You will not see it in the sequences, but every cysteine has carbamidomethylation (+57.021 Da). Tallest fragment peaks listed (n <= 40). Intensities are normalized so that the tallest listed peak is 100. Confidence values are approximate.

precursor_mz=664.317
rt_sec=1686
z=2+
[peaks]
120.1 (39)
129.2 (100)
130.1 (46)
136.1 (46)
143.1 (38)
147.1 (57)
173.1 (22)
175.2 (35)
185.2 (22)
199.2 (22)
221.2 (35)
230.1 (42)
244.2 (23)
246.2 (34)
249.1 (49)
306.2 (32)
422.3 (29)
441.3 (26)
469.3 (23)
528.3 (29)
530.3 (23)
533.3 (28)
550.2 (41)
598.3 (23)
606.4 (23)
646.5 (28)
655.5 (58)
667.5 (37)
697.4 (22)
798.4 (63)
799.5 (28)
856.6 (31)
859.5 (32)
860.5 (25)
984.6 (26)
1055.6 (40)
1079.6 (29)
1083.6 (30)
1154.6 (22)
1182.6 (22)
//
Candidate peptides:
- [Gln->pyro-Glu]-QHGYEEAVQGVK: secure
PTMs: cyclisation to pyroglutamate on the N-terminus
Chemical formula: C58H86N16O20
Calculated mass: 1326.6204 Da
Explained intensity: 48%
Backbone bonds with an ion: 7 of 11
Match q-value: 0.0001
Source protein: NADP-dependent oxidoreductase domain-containing protein (A0A913XDD4)
Species: Exaiptasia diaphana
Precursor neutral mass: 1326.619 Da
What each peak is:
* 129.2 = y1-H2O
* 798.4 = b7
* 655.5 = parent-H2O²⁺
* 147.1 = y1
* 249.1 = b2
* 136.1 = imm. Y
* 221.2 = a2
* 246.2 = y2
* 859.5 = y8
* 306.2 = b3
* 1079.6 = y10
* 799.5 = b7+i
* 441.3 = a4
* 598.3 = b5
* 469.3 = b4
* 530.3 = y5

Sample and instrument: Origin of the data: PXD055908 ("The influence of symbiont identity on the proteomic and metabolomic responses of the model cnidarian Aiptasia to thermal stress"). In terms of species, the sample is from Exaiptasia diaphana. Sample details: material: host tissue fraction (symbionts removed). Digestion enzyme: trypsin. Spectra were acquired by HCD fragmentation; the instrument was Orbitrap Fusion Lumos. Expect fragment mass errors of up to 0.5 m/z.